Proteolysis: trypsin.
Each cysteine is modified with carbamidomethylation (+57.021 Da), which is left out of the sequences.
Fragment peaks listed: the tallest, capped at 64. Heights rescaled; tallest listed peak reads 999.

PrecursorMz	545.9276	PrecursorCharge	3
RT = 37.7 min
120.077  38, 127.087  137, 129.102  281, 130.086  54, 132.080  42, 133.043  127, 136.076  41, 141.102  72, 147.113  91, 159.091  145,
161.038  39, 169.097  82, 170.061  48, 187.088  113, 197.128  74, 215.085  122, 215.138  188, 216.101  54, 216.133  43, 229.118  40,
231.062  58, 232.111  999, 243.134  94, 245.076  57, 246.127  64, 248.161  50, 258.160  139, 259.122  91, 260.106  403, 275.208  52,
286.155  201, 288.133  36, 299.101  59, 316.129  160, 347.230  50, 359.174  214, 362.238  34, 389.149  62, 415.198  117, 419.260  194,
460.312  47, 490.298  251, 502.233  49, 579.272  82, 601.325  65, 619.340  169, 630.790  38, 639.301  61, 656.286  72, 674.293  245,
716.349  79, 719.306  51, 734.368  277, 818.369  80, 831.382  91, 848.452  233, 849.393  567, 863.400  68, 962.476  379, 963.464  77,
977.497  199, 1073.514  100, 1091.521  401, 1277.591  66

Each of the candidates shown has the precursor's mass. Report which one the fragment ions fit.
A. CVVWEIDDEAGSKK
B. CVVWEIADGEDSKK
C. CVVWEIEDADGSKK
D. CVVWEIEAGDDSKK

CVVWEIDDEAGSKK, option A. Counting the matched b and y ions gives 15 for A, 11 for B, 12 for C and 11 for D.

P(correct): 99%
Peaks accounted for: y1-H2O 129.102, y1-NH3 130.086, a1 133.043, y1 147.113, imm. W 159.091, internal-EI-CO 215.138, internal-SK 216.133, internal-ID 229.118, internal-DD 231.062, a2 232.111, internal-EI 243.134, internal-DE 245.076, internal-VW-CO 258.160, b2 260.106, y2 275.208, internal-VW 286.155, internal-WE-CO 288.133, internal-WE 316.129, b3 359.174, y3 362.238, internal-VWE 415.198, y4 419.260, y5 490.298, y6-H2O 601.325, y6 619.340, y11-NH3(2+) 630.790, y11(2+) 639.301, b5-H2O 656.286, b5 674.293, y7-H2O 716.349, y7 734.368, y8-H2O 831.382, y8 849.393, y9 962.476, y10-H2O 1073.514, y10 1091.521, y11 1277.591